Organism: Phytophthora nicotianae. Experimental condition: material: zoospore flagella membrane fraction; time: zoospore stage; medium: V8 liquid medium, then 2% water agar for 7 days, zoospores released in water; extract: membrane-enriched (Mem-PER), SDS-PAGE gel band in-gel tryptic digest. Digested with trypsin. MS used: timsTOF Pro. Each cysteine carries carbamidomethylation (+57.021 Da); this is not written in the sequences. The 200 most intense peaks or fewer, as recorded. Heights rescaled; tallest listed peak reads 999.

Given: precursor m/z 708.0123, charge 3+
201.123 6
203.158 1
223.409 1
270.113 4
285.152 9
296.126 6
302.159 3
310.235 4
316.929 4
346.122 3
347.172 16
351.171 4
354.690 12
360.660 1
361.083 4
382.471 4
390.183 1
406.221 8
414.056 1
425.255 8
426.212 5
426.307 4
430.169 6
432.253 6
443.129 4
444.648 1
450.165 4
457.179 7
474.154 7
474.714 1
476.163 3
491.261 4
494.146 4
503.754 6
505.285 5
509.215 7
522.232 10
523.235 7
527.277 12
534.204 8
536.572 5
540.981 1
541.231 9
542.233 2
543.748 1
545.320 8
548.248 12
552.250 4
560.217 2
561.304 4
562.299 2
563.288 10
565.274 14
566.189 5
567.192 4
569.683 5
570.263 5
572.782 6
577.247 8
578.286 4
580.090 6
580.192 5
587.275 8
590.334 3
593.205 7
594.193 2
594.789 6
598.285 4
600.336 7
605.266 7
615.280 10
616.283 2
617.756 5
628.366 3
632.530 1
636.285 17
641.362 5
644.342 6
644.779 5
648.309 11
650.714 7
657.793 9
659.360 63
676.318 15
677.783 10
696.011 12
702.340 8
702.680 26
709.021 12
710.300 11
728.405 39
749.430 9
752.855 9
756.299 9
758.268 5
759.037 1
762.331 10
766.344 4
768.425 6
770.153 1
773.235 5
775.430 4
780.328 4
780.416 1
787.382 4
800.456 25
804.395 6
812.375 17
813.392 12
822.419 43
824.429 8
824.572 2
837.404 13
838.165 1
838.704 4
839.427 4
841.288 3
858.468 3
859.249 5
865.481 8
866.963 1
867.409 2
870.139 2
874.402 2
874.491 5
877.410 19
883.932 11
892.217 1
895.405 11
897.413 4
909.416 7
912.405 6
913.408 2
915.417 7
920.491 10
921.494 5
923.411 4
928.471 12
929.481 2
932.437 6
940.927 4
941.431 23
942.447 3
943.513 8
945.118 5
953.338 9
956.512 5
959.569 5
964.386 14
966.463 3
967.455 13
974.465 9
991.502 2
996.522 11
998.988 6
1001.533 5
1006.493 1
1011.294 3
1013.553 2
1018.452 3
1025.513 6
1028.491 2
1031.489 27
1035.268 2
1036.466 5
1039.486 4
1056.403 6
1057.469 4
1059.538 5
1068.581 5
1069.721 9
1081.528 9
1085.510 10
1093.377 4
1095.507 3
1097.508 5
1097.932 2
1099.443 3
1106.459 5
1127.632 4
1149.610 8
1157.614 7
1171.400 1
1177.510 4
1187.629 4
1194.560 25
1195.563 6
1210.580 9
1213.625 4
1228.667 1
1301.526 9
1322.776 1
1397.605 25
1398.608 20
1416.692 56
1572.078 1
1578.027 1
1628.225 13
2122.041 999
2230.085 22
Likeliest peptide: KLQETQAEVEEEFEKER (90%)
Modified residues: none
Theoretical neutral mass: 2121.0226 Da
Precursor mass error: -3.5 ppm
Explained intensity: 8%
Bond coverage: 12 of 16
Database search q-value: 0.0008
Neutral mass: 2121.015 Da
Peak assignments: y(5)++ at 354.69; y(3)+ at 432.25; y(7)-H2O++ at 474.71; y(8)++ at 548.25; y(4)+ at 561.30; b(5)+ at 600.34; p-NH3+++ at 702.34; b(6)+ at 728.41; y(12)-H2O++ at 752.86; y(13)++ at 812.38; y(6)+ at 837.40; b(8)+ at 928.47; b(8)+ M+1 at 929.48; y(15)++ at 940.93; y(7)+ at 966.46; b(16)++ at 974.47; y(8)+ at 1095.51; y(9)+ at 1194.56; y(9)+ M+1 at 1195.56